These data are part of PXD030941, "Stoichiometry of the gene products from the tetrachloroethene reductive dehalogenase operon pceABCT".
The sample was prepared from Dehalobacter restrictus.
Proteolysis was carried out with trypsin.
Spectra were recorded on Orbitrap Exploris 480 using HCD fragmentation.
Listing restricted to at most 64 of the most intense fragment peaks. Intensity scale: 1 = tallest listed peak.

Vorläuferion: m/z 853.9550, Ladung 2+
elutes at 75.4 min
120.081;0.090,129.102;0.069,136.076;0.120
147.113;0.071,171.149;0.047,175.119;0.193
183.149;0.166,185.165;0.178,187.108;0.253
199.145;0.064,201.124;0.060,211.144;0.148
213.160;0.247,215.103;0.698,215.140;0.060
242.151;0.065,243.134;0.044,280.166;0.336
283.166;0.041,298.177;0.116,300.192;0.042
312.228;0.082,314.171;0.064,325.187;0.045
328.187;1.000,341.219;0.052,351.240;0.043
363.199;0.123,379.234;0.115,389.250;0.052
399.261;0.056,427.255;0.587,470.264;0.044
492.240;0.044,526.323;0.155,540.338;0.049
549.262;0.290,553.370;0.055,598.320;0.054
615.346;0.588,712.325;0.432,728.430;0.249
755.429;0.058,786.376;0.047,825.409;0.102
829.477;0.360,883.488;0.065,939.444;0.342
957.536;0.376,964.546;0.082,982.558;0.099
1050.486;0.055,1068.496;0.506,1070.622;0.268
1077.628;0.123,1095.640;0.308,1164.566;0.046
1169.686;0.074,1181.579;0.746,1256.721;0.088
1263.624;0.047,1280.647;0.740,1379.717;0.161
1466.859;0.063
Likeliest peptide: DVLVVLENIYGETSR
Match probability: 99%
Competing matches: none close
Modifications: none | Mass error: +4.0 ppm | Intensity explained: 62% | Backbone bonds with an ion: 12 of 14 | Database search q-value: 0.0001 | From protein: Uncharacterized protein (GQ588_07925, A0A857DJ90) | Residues: 25-39 | Protein's organism: Dehalobacter restrictus | Neutral mass: 1705.895 Da
Matched peaks: 175.119 -> y1 | 363.199 -> y3 | 492.240 -> y4 | 549.262 -> y5 | 712.325 -> y6 | 825.409 -> y7 | 939.444 -> y8 | 1068.496 -> y9 | 1181.579 -> y10 | 1280.647 -> y11 | 1379.717 -> y12 | 215.103 -> b2 | 328.187 -> b3 | 427.255 -> b4 | 526.323 -> b5 | 1050.486 -> y9-H2O | 1263.624 -> y11-NH3 | 187.108 -> a2 | 300.192 -> a3 | 399.261 -> a4 | 171.149 -> internal VV-CO | 185.165 -> internal VL-CO | 199.145 -> internal VV | 213.160 -> internal VL | 215.140 -> internal LE-CO | 243.134 -> internal LE | 312.228 -> internal VLV | 470.264 -> internal LENI | 136.076 -> immonium Y